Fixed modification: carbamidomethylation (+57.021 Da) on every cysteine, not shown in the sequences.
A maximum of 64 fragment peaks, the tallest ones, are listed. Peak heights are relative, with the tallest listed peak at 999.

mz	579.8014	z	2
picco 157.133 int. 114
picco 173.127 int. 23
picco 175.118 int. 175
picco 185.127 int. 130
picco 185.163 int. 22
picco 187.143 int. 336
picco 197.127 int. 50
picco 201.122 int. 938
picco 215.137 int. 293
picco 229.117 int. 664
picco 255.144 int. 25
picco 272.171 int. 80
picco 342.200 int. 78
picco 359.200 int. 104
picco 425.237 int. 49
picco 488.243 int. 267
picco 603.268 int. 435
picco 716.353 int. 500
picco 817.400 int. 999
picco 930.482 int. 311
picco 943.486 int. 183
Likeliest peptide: DLLTLDESPR
Est. probability: 90%
Modified residues: none; Formula: C49H83N13O19; Calculated monoisotopic mass: 1157.5928 Da; Precursor error: -3.9 ppm; Explained intensity: 92%; Cleavages seen: 8 of 9; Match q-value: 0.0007
Matched peaks:
175.12,y1
187.14,LT-CO internal
197.13,LT-H2O internal
201.12,a2
215.14,LT internal
229.12,b2
255.14,y2-NH3
272.17,y2
342.20,b3
359.20,y3
425.24,b4-H2O
488.24,y4
603.27,y5
716.35,y6
817.40,y7
930.48,y8

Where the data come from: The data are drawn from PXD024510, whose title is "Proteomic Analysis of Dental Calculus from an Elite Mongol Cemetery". Digestion protease: trypsin. Which instrument? Q Exactive.